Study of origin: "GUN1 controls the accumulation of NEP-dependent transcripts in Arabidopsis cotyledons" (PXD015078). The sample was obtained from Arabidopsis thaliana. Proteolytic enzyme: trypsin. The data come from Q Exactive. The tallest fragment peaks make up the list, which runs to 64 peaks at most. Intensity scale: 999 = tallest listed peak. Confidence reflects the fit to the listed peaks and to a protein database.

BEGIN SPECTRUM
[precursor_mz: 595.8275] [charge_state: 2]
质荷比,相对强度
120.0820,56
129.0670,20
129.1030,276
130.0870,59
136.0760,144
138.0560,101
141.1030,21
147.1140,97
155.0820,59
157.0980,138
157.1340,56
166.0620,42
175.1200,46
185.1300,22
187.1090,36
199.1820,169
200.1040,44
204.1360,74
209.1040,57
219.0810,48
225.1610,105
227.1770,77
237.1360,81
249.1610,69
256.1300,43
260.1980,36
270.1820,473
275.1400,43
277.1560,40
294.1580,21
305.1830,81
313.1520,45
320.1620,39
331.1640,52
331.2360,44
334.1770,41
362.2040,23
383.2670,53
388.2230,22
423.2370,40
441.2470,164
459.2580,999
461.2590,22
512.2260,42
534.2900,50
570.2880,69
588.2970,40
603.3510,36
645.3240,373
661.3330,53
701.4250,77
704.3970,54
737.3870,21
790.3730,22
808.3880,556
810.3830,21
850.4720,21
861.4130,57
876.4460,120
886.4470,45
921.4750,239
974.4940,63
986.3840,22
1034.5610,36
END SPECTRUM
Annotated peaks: 459.2580 is y5, 808.3880 is y8, 270.1820 is b3, 645.3240 is y7, 129.1030 is a2, 921.4750 is y9, 199.1820 is internal-IL-CO, 441.2470 is y5-H2O, 136.0760 is imm(Y), 157.0980 is b2, 147.1140 is y1, 305.1830 is y3, 227.1770 is internal-IL, 204.1360 is y2, 249.1610 is internal-LY-CO, 570.2880 is y6-H2O, 130.0870 is y1-NH3, 155.0820 is internal-PG, 383.2670 is b4, 313.1520 is internal-PGTG, 256.1300 is internal-PGT, 334.1770 is internal-LYG, 277.1560 is internal-LY, 588.2970 is y6, 187.1090 is y2-NH3, 603.3510 is b6, 1034.5610 is y10, 362.2040 is y4, 790.3730 is y8-H2O
Proposed sequence: GVILYGEPGTGK
Certainty: 0.99
Mods: none | Calculated monoisotopic mass: 1189.6343 Da | Mass error: +5.2 ppm | Explained intensity: 73% | Precursor neutral mass: 1189.640 Da | Residues whose order the peaks leave open: G1-V2